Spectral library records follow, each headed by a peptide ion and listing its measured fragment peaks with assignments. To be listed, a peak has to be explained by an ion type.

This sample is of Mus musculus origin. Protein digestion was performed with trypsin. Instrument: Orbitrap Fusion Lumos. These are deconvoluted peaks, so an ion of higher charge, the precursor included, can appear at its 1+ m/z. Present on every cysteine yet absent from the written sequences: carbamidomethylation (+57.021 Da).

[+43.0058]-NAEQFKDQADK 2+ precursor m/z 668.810
129.102[0.31] <y1-18>
130.086[0.07] <y1-17>
147.113[0.32] <y1>
158.056[0.28] <b1>
229.093[0.35] <b2>
262.139[0.27] <y2>
315.129[0.09] <int. DQA>
333.177[0.20] <y3>
341.108[0.17] <b3-17>
358.135[0.22] <b3>
443.224[0.07] <y4-18>
461.235[0.26] <y4>
481.733[0.09] <y8-17^2>
486.195[0.05] <b4>
576.261[0.30] <y5>
704.357[0.32] <y6>
851.425[0.71] <y7>
876.383[0.19] <b7>
962.454[0.40] <y8-17>
979.482[0.63] <y8>
1090.514[0.20] <y9-18>
1108.526[0.55] <y9>
1179.562[1.00] <y10>
1190.505[0.26] <b10>
Confidence: high, 85%